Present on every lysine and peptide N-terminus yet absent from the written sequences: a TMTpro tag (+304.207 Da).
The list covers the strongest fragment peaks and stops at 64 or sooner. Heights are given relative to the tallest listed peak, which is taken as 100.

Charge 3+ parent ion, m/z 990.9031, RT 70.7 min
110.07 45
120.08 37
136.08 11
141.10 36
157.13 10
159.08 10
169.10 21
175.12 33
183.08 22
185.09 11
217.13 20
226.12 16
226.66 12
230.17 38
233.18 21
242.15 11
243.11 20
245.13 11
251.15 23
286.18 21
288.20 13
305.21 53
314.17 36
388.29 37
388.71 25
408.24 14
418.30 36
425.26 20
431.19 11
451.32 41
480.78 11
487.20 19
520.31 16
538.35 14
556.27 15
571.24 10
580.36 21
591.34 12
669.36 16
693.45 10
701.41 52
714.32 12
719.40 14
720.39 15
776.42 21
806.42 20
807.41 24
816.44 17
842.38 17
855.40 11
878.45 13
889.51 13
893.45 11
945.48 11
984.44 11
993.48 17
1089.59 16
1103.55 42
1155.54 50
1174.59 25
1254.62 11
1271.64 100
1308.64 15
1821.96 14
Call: SGAAQGLAEVMAGLGVEKLEK, very likely, 90%
Modified residues: only the fixed ones
Formula: C112[13C]21H227N27[15N]6O39S
Calculated mass: 2969.7041 Da
Error: -5.6 ppm
Bond coverage: 9 of 20
Protein: Stalled ribosome sensor GCN1 (GCN1, Q92616)
Taxon: Homo sapiens
Measured neutral mass: 2969.687 Da
Residues the ladder does not order: S1-A3, A8-E9, V10-K18
Interpreted peaks: 451.32 = y1, 580.36 = y2, 693.45 = y3, 520.31 = b3, 591.34 = b4, 719.40 = b5, 776.42 = b6, 889.51 = b7, 1089.59 = b9, 305.21 = cleaved tag

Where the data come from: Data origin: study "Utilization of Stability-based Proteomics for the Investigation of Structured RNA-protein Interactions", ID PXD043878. In terms of species, the sample is from Homo sapiens. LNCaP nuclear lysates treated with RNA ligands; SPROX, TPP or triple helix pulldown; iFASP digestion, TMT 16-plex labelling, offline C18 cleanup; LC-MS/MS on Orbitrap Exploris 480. Conditions of this sample: strain: LNCaP; material: nuclear lysate. Digestion was done with trypsin. Mass spectrometer Orbitrap Exploris 480, fragmentation HCD.